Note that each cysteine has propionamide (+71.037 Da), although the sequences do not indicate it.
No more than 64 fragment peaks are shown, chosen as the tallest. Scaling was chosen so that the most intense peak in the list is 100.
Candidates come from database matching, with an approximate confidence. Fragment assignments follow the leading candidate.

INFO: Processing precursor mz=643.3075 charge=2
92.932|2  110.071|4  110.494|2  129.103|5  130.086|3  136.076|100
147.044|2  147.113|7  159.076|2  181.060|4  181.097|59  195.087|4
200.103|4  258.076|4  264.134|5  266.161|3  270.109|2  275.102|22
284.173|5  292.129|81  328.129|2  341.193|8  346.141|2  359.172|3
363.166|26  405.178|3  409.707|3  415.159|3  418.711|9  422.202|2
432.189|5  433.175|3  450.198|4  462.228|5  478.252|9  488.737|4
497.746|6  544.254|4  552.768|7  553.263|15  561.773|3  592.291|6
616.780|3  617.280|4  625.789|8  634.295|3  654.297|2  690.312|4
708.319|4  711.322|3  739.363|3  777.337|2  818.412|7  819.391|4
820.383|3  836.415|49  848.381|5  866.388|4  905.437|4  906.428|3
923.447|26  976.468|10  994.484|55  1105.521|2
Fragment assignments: imm. H at 110.071, y1-H2O at 129.103, y1-NH3 at 130.086, imm. Y at 136.076, y1 at 147.113, int(AS) at 159.076, int(HG) at 195.087, int(QA) at 200.103, a2 at 264.134, y2-H2O at 266.161, b2-NH3 at 275.102, y2 at 284.173, b2 at 292.129, y3 at 341.193, b3-NH3 at 346.141, int(PFN) at 359.172, b3 at 363.166, y7 2+ at 418.711, a4 at 422.202, b4-H2O at 432.189, b4-NH3 at 433.175, b4 at 450.198, y8 2+ at 462.228, y4 at 478.252, y9-H2O 2+ at 488.737, y9 2+ at 497.746, y10-H2O 2+ at 552.768, y10-NH3 2+ at 553.263, y10 2+ at 561.773, y5 at 592.291, parent-H2O 2+ at 634.295, int(PFNHGH) at 690.312, y6 at 739.363, y7-NH3 at 819.391, y7 at 836.415, y8-H2O at 905.437, y8-NH3 at 906.428, y8 at 923.447, y9-H2O at 976.468, y9 at 994.484, y10-NH3 at 1105.521
Match: YQASPFNHGHK (prob. 99%)
Modified residues: none; Calculated mass: 1284.6000 Da; Explained intensity: 80%; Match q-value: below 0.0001; Organism: Bos taurus; Measured neutral mass: 1284.600 Da

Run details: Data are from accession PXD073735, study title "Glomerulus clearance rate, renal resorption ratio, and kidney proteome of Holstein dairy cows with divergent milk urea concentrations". The sample was obtained from Bos taurus. The sample: strain: German Holstein; material: kidney cortex and medulla; medium: total mixed ration, 15% crude protein. The digesting enzyme was trypsin. Source instrument: Q Exactive HF.